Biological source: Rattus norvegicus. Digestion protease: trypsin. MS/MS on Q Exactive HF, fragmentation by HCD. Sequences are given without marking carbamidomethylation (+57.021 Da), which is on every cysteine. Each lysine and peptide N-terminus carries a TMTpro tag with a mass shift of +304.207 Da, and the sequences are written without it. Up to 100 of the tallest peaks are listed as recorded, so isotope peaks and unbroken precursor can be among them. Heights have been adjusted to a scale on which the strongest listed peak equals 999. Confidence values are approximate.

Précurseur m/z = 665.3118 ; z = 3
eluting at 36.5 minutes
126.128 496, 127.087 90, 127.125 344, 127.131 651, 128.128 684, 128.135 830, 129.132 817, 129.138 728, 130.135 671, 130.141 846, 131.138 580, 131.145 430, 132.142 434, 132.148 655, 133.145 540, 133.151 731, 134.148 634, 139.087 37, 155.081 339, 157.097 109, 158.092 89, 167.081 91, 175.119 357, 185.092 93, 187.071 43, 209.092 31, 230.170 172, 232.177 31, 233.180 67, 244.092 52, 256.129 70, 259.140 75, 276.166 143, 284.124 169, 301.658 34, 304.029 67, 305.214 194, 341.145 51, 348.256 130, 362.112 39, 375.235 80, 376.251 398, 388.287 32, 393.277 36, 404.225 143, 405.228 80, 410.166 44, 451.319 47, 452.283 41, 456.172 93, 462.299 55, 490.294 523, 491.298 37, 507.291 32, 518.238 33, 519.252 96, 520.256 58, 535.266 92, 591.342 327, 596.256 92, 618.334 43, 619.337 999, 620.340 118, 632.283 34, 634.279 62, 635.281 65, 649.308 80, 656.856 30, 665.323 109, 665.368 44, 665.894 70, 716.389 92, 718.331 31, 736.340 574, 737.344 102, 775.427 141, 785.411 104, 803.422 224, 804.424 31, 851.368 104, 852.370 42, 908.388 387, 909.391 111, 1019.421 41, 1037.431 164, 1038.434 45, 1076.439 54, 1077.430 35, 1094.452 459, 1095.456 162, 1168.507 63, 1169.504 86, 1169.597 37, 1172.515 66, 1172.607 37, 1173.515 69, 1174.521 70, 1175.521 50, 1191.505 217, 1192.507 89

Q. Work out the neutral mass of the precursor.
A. 1992.914 Da, the result of (m/z minus 1.00728) times 3.

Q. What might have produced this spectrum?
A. ANEPSPGEGDSNCVTR
P(correct): 0.99

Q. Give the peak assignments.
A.
mz,ion
175.119,y1
276.166,y2
375.235,y3
535.266,y4
649.308,y5
736.340,y6
851.368,y7
908.388,y8
1037.431,y9
1094.452,y10
1191.505,y11
596.256,y11^2+
376.251,b1
490.294,b2
619.337,b3
716.389,b4
803.422,b5
158.092,y1-NH3
259.140,y2-NH3
518.238,y4-NH3
632.283,y5-NH3
718.331,y6-H2O
1019.421,y9-H2O
1076.439,y10-H2O
785.411,b5-H2O
348.256,a1
462.299,a2
591.342,a3
775.427,a5
127.087,int PG-CO
155.081,int PG
157.097,int PS-CO
167.081,int PS-H2O
185.092,int PS
187.071,int GE
244.092,int NE
284.124,int PGE
341.145,int NEP
362.112,int SNC
456.172,int PGEGD
305.214,cleaved tag
126.128,reporter
127.125,reporter
127.131,reporter
128.128,reporter
128.135,reporter
129.132,reporter
129.138,reporter
130.135,reporter
130.141,reporter
131.138,reporter
131.145,reporter
132.142,reporter
132.148,reporter
133.145,reporter
133.151,reporter
134.148,reporter
491.298,b2 13C
620.340,b3 13C
737.344,y6 13C
804.424,b5 13C
852.370,y7 13C
909.391,y8 13C
1038.434,y9 13C
1095.456,y10 13C
1192.507,y11 13C

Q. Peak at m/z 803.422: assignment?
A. m/z 803.422 corresponds to b5, i.e. the first 5 residues (ANEPS), charge 1+.

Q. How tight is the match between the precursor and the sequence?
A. With a calculated m/z of 665.3117, the error comes to +0.2 ppm.

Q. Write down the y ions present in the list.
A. y1, y2, y3, y4, y5, y6, y7, y8, y9, y10 and y11.

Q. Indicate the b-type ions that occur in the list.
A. b1, b2, b3, b4 and b5.